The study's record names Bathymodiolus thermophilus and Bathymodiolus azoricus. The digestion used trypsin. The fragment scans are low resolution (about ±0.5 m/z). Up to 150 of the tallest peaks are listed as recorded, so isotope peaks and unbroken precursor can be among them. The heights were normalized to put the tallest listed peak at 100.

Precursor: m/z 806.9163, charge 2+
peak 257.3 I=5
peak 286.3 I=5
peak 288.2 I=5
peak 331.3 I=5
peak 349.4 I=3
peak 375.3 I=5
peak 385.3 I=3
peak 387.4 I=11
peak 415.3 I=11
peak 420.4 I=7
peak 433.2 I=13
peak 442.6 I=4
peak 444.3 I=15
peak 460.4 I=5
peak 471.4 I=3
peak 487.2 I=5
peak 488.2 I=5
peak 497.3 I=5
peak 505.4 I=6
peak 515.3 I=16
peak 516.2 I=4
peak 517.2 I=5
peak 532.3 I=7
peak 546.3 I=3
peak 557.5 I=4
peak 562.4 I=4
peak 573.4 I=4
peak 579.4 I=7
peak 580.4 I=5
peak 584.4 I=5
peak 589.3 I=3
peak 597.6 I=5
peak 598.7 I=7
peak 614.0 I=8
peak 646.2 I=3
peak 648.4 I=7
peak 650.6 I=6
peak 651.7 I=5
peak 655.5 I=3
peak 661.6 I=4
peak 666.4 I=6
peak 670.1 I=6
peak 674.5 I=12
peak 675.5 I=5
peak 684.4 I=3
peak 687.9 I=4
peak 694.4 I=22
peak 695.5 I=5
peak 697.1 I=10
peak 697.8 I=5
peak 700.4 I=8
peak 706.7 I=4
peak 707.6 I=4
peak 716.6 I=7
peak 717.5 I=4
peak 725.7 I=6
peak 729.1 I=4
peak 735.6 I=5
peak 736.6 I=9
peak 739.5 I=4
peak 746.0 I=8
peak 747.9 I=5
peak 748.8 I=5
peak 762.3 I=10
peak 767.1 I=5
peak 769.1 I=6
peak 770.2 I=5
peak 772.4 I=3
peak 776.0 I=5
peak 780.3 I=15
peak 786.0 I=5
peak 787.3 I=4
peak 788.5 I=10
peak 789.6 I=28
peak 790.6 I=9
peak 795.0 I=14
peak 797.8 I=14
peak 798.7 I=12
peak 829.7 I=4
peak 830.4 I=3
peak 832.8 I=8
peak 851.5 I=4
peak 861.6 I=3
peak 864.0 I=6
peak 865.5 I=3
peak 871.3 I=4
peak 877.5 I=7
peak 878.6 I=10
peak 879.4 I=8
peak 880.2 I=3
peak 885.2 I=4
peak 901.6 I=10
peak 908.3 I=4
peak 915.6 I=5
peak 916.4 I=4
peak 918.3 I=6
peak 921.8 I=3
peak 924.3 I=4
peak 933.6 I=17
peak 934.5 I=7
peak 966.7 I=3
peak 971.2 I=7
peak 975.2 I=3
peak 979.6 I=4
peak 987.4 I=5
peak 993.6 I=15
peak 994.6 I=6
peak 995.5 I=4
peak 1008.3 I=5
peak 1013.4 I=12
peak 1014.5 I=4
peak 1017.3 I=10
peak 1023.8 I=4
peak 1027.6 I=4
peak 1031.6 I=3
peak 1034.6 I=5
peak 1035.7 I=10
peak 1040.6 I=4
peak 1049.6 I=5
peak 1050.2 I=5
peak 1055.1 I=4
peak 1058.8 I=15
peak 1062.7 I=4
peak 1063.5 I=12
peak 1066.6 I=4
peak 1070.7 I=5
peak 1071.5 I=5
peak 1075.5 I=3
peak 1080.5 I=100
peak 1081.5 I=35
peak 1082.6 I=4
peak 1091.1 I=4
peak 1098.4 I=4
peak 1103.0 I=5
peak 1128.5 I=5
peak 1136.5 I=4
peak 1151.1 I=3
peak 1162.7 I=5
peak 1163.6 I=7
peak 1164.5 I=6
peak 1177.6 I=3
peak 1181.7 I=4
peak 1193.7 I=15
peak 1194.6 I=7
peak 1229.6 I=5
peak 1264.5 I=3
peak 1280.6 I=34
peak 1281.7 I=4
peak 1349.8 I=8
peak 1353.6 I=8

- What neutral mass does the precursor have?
  1611.818 Da. Working: subtract the proton mass 1.00728 from the m/z, then multiply by 2.

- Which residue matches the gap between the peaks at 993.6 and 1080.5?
  Gap 86.9: serine (S), residue mass 87.0.

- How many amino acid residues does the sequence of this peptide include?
  16 residues in total.

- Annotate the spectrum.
  331.3 is y3, 415.3 is y4-NH3, 505.4 is a6, 515.3 is b6-H2O, 516.2 is b6-H2O isotope, 562.4 is y5-NH3, 579.4 is y5, 694.4 is y6, 695.5 is y6 isotope, 788.5 is b9-H2O, 789.6 is y7-H2O, 790.6 is y7-H2O isotope, 797.8 is prec-H2O++, 861.6 is y8-NH3, 878.6 is y8, 993.6 is y9, 994.6 is y9 isotope, 1034.6 is b11, 1063.5 is y10-NH3, 1080.5 is y10, 1081.5 is y10 isotope, 1163.6 is b12-H2O, 1164.5 is b12-H2O isotope, 1181.7 is b12, 1193.7 is y11, 1194.6 is y11 isotope, 1280.6 is y12, 1281.7 is y12 isotope, 1353.6 is b14

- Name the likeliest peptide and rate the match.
  FGGASISDAIDFTAIK - very strong, 99%

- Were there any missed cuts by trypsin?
  No site was missed.